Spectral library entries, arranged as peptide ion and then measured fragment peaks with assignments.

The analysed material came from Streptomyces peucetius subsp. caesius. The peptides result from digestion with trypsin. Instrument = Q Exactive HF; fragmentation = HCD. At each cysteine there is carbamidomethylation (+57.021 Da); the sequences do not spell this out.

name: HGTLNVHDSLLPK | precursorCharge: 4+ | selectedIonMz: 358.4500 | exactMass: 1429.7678
M/Z INTENSITY ion
106.1952 7
110.0714 59 imm H
117.1990 8
129.1024 42 y_1-H2O
130.0867 20 y_1-NH3
141.1022 10
141.9391 8
143.6341 8
147.1129 35 y_1
157.1336 100
165.2196 9
175.0574 10
175.1192 58
185.1288 22
187.1082 12
195.0878 33 b_2
204.1346 30
206.4713 10
215.1032 24
224.2297 40
226.1547 12 y_2-H2O
235.1190 18
237.1345 10
244.1661 31 y_2
261.1569 21
272.1727 14
296.1363 12 b_3
301.5107 26
317.2202 23
334.1880 13
431.2628 9
437.7148 13 b_8^2
481.2287 13 b_9^2
531.3130 51
603.3484 13
622.3339 21 b_6
638.4969 9
1358.8932 11
Chance of being right: 0.99

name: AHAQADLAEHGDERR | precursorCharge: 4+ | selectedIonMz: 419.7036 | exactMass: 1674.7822
M/Z INTENSITY ion
121.6163 8
129.1023 18
136.0863 12
142.6497 7
149.0233 33
166.0620 16
166.1124 8 y_2^2
172.9869 7
175.1192 67 y_1
181.1079 21 a_2
183.0758 9
192.0764 31
200.1027 15 internal-AQ
201.1252 8
209.1037 100 b_2
213.1167 10
217.6122 7
221.1041 10
221.6290 11 y_3-H2O^2
230.6353 68 y_3^2
249.0984 12
270.3436 7
280.1397 35 b_3
301.5280 19
310.1137 14 internal-HGD
331.2188 14 y_2
376.6744 11 y_6-NH3^2
385.1883 64 y_6^2
408.1983 24 b_4
432.1900 10
440.7029 19 y_7-H2O^2
443.2379 9 y_3-NH3
448.8274 8
449.2339 8
449.7116 30 y_7^2
460.2638 8 y_3
476.7133 9 y_8-NH3^2
479.2396 17 b_5
485.2286 61 y_8^2
510.1894 11
523.2228 12
541.7692 23 y_9^2
590.7701 10 y_10-NH3^2
594.2670 42 b_6
595.2601 16
615.2822 18 y_5-NH3
632.3179 10 y_5
634.7999 16 y_11^2
707.3474 11 b_7
1642.8324 8
Chance of being right: 0.99

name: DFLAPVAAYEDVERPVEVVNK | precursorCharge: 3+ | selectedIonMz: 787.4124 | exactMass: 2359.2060
M/Z INTENSITY ion
169.0971 6 internal-AP
169.1337 34 internal-PV-CO
175.0862 5
175.1191 4
185.1285 4 internal-LA
197.1287 23 internal-PV
201.0865 6
209.0925 5
217.0975 3
226.1189 8
233.1645 6
235.1078 93 a_2
235.1353 3
243.1473 5
244.1293 9 y_2-NH3
261.1556 26 y_2
263.1027 100 b_2
268.1649 30 internal-APV
311.2064 4
326.1707 3 internal-PVE
331.1655 3
339.2030 17 internal-APVA
348.1930 5 a_3
360.1888 5
360.2339 8
376.1867 48 b_3
447.2217 8 b_4
459.2931 7 y_4
474.2675 4
502.2624 3 internal-PVAAY
728.3592 5
746.3333 4
777.8902 6
784.4502 3 y_7
823.9170 6 y_14^2
842.4698 9
859.4416 15 y_15^2
908.9664 4 y_16^2
940.5487 4 y_8
957.5029 29 y_17^2
989.5336 5
993.0170 6 y_18^2
1060.5673 4
1069.5947 4 y_9
1130.5480 5
1168.6588 6 y_10
1189.5985 5
1260.6132 4
1283.6859 7 y_11
1358.6611 4
1412.7340 8 y_12
1455.7050 6
1457.7170 6
1526.7767 3
1554.7648 6
1557.7595 4
1575.7986 10 y_13
1625.8156 4
1626.8584 3
1646.8147 6 y_14
1653.8585 7
1654.8394 6
1717.8911 7 y_15
1718.8566 5
Chance of being right: 0.99

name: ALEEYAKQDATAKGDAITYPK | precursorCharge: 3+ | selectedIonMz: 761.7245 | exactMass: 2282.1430
M/Z INTENSITY ion
157.1336 76 a_2
169.1330 6
185.1285 43 b_2
197.1286 8 internal-IT-H2O
200.1401 12 internal-AK
215.1396 6 internal-IT
224.2058 17
226.1547 37 y_2-H2O
230.1148 5
241.0824 7 internal-EE-H2O
243.1334 7 internal-LE
244.1656 100 y_2
254.1507 24
255.1458 8
259.0930 15 internal-EE
281.1133 15
301.5138 9
314.1725 13 b_3
337.1885 9
372.1856 7
373.2266 12
401.2198 15
404.1477 7
407.2304 16 y_3
443.2173 12 b_4
448.2229 6
465.2477 9
477.2358 20
483.2594 13
508.2791 11 y_4
534.2579 38
544.2769 5
595.2911 6
602.3252 6
606.2820 8 b_5
612.3146 7
615.3114 9
618.3351 7 y_12^2
657.6693 5
677.3220 6 b_6
686.3502 6
692.4035 7 y_6
694.3431 6
700.3577 8
749.3761 9
763.3403 6
803.9282 5 y_15^2
839.4402 9 y_16^2
864.4487 34 y_8
920.9817 8 y_17^2
921.4814 12 y_17^2 13C
985.4929 7 y_18^2
986.4870 7
992.5441 12 y_9
1048.4946 9 b_9
1050.0140 7 y_19^2
1051.0273 10
1063.5757 8 y_10
1164.6412 5 y_11
1220.6047 6
1235.6603 7 y_12
1292.6342 6
1350.6937 5 y_13
1435.7382 5
Chance of being right: 0.99